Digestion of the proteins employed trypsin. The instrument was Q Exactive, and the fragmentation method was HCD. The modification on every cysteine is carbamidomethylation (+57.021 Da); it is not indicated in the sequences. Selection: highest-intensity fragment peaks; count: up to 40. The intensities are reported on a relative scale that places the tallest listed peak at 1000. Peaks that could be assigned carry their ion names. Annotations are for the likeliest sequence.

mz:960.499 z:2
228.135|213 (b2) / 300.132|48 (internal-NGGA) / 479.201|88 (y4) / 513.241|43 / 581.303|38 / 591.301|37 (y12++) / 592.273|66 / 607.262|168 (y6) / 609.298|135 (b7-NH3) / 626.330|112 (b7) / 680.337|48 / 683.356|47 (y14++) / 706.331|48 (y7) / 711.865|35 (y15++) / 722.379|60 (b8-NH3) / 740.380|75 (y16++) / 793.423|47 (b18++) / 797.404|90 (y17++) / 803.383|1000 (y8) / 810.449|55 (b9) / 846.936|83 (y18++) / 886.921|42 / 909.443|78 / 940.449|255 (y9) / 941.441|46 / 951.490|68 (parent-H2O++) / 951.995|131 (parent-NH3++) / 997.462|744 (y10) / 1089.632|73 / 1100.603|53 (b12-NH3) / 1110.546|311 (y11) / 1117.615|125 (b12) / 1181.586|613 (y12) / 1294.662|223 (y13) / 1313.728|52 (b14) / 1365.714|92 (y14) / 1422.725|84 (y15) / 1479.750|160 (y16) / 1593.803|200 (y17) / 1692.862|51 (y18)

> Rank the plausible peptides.
LNVNGGAIAIGHPVGASGCR (confident, 99%)

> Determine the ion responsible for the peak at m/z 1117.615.
The signal at m/z 1117.615 corresponds to b12, namely the first 12 residues (LNVNGGAIAIGH), charge 1+.

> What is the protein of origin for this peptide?
Acetyl-CoA acetyltransferase (ANACAC_00256, B0M9N4, Anaerostipes caccae), residues 338 to 357.